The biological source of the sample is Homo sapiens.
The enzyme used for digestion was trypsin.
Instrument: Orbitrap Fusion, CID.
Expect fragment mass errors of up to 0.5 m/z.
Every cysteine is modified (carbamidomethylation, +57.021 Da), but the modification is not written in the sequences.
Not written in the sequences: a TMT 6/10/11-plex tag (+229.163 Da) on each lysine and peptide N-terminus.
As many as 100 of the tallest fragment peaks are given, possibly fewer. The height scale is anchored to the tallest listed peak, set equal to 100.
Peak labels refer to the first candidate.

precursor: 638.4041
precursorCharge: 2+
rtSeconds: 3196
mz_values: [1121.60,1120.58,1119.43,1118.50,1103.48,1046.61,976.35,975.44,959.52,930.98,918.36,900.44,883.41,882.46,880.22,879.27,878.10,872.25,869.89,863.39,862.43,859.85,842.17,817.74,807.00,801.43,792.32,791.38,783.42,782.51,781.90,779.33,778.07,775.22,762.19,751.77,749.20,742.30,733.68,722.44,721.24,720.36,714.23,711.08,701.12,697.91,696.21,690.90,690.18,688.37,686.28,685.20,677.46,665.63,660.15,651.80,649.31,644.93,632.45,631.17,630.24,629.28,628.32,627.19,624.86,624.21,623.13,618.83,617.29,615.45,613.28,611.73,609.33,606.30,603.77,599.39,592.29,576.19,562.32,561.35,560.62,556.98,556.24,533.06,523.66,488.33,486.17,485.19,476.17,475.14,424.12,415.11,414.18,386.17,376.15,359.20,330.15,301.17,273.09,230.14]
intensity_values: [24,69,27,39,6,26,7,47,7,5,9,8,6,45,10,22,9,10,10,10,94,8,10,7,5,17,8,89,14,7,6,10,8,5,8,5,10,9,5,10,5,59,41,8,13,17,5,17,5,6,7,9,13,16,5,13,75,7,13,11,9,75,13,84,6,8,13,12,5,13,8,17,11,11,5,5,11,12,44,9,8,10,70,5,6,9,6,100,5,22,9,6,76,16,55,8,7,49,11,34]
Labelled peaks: {"485.19": "b3", "862.43": "y7", "791.38": "y6", "627.19": "b5", "414.18": "b2", "649.31": "y4", "629.28": "p-H2O(2+)", "556.24": "b4", "720.36": "y5", "376.15": "y1", "301.17": "b1", "975.44": "y8", "882.46": "b8-H2O", "562.32": "y3", "714.23": "b6", "475.14": "y2", "801.43": "b7", "386.17": "a2", "783.42": "b7-H2O", "628.32": "b5 isotope", "273.09": "a1", "609.33": "b5-H2O", "863.39": "y7 isotope", "488.33": "y8(2+)", "359.20": "y1-NH3", "792.32": "y6 isotope", "900.44": "b8", "976.35": "y8 isotope", "486.17": "b3 isotope", "415.11": "b2 isotope", "883.41": "b8-H2O isotope", "476.17": "y2 isotope", "599.39": "a5", "721.24": "y5 isotope"}
Possible identities:
* ALAAASSVK | 0.99
Elemental formula: C51[13C]8H104N12[15N]2O16; Intensity explained: 61%; Residues whose order the peaks leave open: none